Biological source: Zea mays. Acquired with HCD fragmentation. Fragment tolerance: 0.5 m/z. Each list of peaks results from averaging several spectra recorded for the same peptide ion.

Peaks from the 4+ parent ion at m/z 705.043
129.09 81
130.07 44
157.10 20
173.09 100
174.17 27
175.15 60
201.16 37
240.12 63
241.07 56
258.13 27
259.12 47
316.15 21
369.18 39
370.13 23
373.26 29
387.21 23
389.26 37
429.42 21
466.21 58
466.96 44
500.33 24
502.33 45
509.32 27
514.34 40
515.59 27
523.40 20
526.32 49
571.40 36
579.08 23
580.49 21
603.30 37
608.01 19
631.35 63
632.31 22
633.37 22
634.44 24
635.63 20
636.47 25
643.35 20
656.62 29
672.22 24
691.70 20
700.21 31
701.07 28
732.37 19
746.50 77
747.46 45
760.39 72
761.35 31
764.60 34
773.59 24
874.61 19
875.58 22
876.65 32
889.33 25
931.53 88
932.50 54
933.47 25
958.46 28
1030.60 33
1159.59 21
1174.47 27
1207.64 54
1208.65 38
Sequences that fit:
* RSEEEEES(ph)SEEQEEVGQGYHTIR (60%)
* RSEEEEESS(ph)EEQEEVGQGYHTIR (40%)
From protein: Globulin-1 S allele (GLB1, P15590)
Annotation for the first candidate:
y1 175.15
y3 389.26
y4 526.32
y6 746.50
y7 874.61
y8 931.53
y9 1030.60
y10 1159.59
y10(2+) 580.49
y13(2+) 773.59
b3 373.26
b4 502.33
b5 631.35
b5(2+) 316.15
b6 760.39
b7 889.33
y1-H2O 157.10
y4-NH3 509.32
b8-H3PO4 958.46
b9-H3PO4(2+) 523.40
b10-H3PO4 1174.47
a1 129.09
a6 732.37
b5 iso1 632.31
y6 iso1 747.46
b6 iso1 761.35
y8 iso1 932.50